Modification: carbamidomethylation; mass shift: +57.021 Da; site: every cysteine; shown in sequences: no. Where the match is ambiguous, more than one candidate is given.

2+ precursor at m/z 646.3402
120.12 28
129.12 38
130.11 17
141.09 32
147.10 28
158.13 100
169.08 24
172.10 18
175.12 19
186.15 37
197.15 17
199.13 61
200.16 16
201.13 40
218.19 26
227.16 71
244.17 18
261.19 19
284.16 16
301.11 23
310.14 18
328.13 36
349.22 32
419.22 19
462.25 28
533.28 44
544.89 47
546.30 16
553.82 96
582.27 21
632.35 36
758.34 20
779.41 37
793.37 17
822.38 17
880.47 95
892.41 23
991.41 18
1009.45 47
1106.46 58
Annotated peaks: 158.13 (a(2)) | 553.82 (y(10)++) | 880.47 (y(8)) | 1106.46 (y(10)) | 1009.45 (y(9)) | 533.28 (y(5)) | 201.13 (y(2)-NH3) | 129.12 (y(1)-H2O) | 186.15 (b(2)) | 779.41 (y(7)) | 632.35 (y(6)) | 349.22 (y(3)) | 462.25 (y(4)) | 147.10 (y(1)) | 120.12 (immonium F) | 218.19 (y(2)) | 169.08 (b(2)-NH3) | 991.41 (y(9)-H2O)
Top candidate: NAPETFVALMAK (confident, 99%)
Mods: none
Elemental formula: C58H94N14O17S
Monoisotopic mass: 1290.6642 Da
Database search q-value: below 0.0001
Measured neutral mass: 1290.666 Da

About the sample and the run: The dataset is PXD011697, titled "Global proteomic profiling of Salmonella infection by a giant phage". Source organism: Salmonella phage SPN3US. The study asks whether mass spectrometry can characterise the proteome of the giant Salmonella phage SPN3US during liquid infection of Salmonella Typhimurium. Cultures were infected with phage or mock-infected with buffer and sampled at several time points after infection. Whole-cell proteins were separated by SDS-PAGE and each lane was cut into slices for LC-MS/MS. Recorded for this sample: material: cells; medium: M9CA medium with glucose. Cleavage enzyme: trypsin. The instrument in this experiment was Orbitrap Fusion Lumos. MS2 resolution: low (0.5 m/z tolerance).